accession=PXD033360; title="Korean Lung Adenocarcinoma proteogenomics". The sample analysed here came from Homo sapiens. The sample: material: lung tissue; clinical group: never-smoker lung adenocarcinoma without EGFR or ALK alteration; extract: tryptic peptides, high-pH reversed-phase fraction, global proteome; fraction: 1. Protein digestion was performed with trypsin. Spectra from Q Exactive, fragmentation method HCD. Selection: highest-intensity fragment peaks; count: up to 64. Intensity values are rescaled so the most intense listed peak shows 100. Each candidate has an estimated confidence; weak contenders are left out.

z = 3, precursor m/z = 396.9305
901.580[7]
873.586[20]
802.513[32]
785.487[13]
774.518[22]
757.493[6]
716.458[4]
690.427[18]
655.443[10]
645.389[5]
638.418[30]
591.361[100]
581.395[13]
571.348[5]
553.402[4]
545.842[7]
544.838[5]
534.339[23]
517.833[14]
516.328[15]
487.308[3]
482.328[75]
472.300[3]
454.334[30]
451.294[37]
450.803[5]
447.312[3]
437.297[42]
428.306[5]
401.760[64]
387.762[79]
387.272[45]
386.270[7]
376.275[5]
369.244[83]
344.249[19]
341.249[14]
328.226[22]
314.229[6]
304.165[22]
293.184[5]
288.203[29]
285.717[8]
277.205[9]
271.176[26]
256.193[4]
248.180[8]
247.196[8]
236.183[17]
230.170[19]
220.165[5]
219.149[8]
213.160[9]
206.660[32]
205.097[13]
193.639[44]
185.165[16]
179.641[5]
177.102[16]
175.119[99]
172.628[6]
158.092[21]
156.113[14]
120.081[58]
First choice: [+229.1629]-RLVGFVIR
Estimated probability: 50%
Other candidates: [+229.1629]-RLVGFVLR, probability 50%
Leucine and isoleucine cannot be told apart here.
Observed mass: 1187.770 Da
Ions assigned, assuming the first:
y(1) +R: 175.119
y(2) +I: 288.203
y(3) +V: 387.272
y(4) +F: 534.339
y(5) +G: 591.361
y(6) +V: 690.427
b(1) +[+229.1629]-R: 386.270
b(1)++: 193.639
b(4) +LVG: 655.443
b(4)++: 328.226
b(5) +F: 802.513
b(5)++: 401.760
b(6) +V: 901.580
b(6)++: 451.294
y(1)-NH3: 158.092
y(2)-NH3: 271.176
y(4)-H2O: 516.328
b(2)-NH3: 482.328
b(3)-NH3: 581.395
b(4)-NH3: 638.418
b(5)-NH3: 785.487
a(5): 774.518
a(6): 873.586
GF-CO internal: 177.102
LV-CO internal: 185.165
GF internal: 205.097
LV internal: 213.160
VGF internal: 304.165
F immonium: 120.081
tag ion: 230.170